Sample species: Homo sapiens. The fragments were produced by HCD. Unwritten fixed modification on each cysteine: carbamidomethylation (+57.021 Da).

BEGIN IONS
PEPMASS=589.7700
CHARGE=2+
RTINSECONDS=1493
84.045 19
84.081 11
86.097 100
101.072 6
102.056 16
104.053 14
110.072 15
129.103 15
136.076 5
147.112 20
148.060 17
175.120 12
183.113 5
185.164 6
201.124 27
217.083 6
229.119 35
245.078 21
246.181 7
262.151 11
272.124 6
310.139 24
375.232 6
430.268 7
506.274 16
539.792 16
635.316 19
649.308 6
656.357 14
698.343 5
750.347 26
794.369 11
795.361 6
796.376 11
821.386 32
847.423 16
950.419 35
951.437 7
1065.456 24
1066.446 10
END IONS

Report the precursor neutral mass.
With 1.00728 as the proton mass, (m/z − 1.00728) × 2 = 1177.525 Da.

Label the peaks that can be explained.
* 147.112 = y1 +K
* 375.232 = y3 +LN[+0.9840]
* 506.274 = y4 +M
* 635.316 = y5 +E
* 750.347 = y6 +D
* 821.386 = y7 +A
* 950.419 = y8 +E
* 1065.456 = y9 +D
* 229.119 = b2 +LD
* 129.103 = y1-H2O
* 201.124 = a2
* 84.045 = imm E-H2O
* 84.081 = imm K-NH3
* 86.097 = imm L/I
* 102.056 = imm E
* 104.053 = imm M

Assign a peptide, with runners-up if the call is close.
#1 LDEADEMLN[+0.9840]K, 90%

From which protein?
Eukaryotic initiation factor 4A-III (EIF4A3, P38919), residues 186 to 195.

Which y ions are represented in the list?
y1, y3, y4, y5, y6, y7, y8 and y9.